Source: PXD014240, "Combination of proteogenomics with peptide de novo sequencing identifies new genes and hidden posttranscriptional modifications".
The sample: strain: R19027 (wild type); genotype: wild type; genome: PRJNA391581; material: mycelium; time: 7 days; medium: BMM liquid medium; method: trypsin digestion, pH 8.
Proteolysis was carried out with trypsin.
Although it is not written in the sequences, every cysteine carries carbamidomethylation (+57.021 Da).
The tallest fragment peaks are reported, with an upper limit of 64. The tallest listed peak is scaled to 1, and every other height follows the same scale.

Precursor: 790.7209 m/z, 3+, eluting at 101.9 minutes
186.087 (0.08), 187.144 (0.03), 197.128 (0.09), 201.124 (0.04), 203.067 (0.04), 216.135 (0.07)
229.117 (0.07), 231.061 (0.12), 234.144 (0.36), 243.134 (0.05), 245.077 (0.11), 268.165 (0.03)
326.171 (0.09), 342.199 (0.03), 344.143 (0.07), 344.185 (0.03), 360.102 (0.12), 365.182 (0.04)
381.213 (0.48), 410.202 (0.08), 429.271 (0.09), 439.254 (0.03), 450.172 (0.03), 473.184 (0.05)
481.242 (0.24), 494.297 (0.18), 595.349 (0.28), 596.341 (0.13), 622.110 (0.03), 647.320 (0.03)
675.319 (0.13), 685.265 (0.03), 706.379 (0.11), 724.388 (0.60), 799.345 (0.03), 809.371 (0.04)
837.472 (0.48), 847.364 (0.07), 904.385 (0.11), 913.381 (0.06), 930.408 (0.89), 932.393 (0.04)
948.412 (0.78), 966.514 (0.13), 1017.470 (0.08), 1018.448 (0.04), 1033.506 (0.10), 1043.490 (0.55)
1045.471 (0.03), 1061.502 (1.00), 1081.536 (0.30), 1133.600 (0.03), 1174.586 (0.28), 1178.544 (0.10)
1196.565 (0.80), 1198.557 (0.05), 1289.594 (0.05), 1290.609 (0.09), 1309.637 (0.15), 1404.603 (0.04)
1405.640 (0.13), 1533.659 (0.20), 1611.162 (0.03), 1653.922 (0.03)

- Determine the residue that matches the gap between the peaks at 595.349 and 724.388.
  Gap 129.039: glutamate (E), residue mass 129.043.

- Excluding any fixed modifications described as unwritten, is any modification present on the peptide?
  Yes, list cyclisation to pyroglutamate on the N-terminus.

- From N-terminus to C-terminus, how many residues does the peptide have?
  Residues: 22.

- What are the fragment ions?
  [(234.144, "y2 +SK"), (381.213, "y3 +F"), (494.297, "y4 +L"), (595.349, "y5 +T"), (724.388, "y6 +E"), (837.472, "y7 +L"), (966.514, "y8 +E"), (1081.536, "y9 +D"), (1196.565, "y10 +D"), (1309.637, "y11 +I"), (410.202, "b4"), (481.242, "b5 +A"), (675.319, "b7 +GH"), (847.364, "b9 +DG"), (948.412, "b10 +T"), (1061.502, "b11 +L"), (1174.586, "b12 +I"), (1289.594, "b13 +D"), (1533.659, "b15 +DE"), (216.135, "y2-H2O"), (706.379, "y6-H2O"), (1178.544, "y10-H2O"), (930.408, "b10-H2O"), (1043.490, "b11-H2O"), (197.128, "a2"), (268.165, "a3"), (647.320, "a7"), (1033.506, "a11"), (186.087, "int(AN)"), (201.124, "int(ID-CO)"), (203.067, "int(DD-CO)"), (229.117, "int(ID)"), (231.061, "int(DD)"), (243.134, "int(EL)"), (245.077, "int(DE)"), (342.199, "int(LID)"), (344.143, "int(IDD)"), (360.102, "int(DDE)"), (473.184, "int(IDDE)")]

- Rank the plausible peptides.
  #1 [-17.0265]-QLANAGHDGTLIDDELETLFSK [99%]